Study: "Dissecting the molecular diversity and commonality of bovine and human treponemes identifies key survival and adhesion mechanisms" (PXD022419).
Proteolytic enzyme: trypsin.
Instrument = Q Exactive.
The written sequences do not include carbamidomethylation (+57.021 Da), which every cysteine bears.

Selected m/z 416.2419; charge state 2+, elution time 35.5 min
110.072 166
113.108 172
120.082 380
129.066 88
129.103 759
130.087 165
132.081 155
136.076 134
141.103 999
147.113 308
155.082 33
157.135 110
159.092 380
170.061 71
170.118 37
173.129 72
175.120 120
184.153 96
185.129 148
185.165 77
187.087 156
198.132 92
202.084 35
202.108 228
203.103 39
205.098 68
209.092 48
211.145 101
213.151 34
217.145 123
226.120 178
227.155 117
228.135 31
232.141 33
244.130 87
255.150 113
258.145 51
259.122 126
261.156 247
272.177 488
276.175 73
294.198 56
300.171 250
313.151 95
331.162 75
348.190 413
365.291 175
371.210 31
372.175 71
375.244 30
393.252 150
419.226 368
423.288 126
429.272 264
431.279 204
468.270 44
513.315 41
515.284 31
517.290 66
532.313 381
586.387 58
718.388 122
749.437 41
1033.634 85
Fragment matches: [(129.103, "y1-H2O"), (130.087, "y1-NH3"), (147.113, "y1"), (159.092, "W immonium"), (244.130, "y2-NH3"), (258.145, "y5-NH3++"), (261.156, "y2"), (272.177, "a2"), (300.171, "b2"), (331.162, "y3-NH3"), (348.190, "y3"), (371.210, "internal-WLA"), (419.226, "y4"), (515.284, "y5-NH3"), (532.313, "y5"), (718.388, "y6")]
Interpretation: IWLASNK
How sure: almost certain
Lower-ranked matches: n/a
Precursor mass error: +5.1 ppm; Intensity explained: 41%; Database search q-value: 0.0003; From protein: Nicotinate phosphoribosyltransferase (pncB, A0A0B7H075); Protein positions: 141-147; Precursor neutral mass: 830.469 Da